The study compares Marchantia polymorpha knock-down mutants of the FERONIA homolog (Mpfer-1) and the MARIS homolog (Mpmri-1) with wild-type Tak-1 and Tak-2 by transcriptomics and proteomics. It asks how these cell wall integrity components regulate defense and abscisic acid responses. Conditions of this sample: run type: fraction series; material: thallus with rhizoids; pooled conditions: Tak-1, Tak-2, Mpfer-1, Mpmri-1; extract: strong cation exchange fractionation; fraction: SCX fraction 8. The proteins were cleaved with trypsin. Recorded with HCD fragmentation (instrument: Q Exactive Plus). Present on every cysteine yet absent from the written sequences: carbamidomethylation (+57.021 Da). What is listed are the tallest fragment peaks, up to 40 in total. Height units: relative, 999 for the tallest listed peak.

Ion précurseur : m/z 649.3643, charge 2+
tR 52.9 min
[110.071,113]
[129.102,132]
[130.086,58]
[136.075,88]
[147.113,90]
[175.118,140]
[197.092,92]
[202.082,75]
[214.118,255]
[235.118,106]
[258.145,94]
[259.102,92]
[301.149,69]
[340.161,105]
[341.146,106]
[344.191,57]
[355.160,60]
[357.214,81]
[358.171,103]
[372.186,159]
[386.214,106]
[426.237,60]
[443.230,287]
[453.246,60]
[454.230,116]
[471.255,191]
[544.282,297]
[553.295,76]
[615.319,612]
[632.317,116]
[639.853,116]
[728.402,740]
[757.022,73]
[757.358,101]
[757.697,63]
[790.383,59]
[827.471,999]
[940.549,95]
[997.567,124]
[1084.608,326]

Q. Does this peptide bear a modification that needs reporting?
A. No, none.

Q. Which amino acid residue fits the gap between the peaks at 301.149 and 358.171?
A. The interval measures 57.022 and matches glycine (G), residue mass 57.021.

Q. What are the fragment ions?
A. 175.118 is y1 +R | 386.214 is y4 +PGG | 443.230 is y5 +G | 544.282 is y6 +T | 615.319 is y7 +A | 728.402 is y8 +I | 827.471 is y9 +V | 940.549 is y10 +I | 997.567 is y11 +G | 1084.608 is y12 +S | 214.118 is b2 +VN | 301.149 is b3 +S | 358.171 is b4 +G | 471.255 is b5 +I | 197.092 is b2-NH3 | 340.161 is b4-H2O | 341.146 is b4-NH3 | 453.246 is b5-H2O | 454.230 is b5-NH3 | 553.295 is b6-NH3 | 202.082 is internal NS | 258.145 is internal SGI | 259.102 is internal NSG | 357.214 is internal SGIV | 372.186 is internal NSGI

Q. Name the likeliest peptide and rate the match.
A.
1. VNSGIVIATGPGGR, 98%

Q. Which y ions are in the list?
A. y1, y4, y5, y6, y7, y8, y9, y10, y11 and y12.

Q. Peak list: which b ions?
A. b2, b3, b4 and b5.

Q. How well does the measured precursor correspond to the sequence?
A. Referenced to the computed m/z of 649.3648, the error is -0.7 ppm.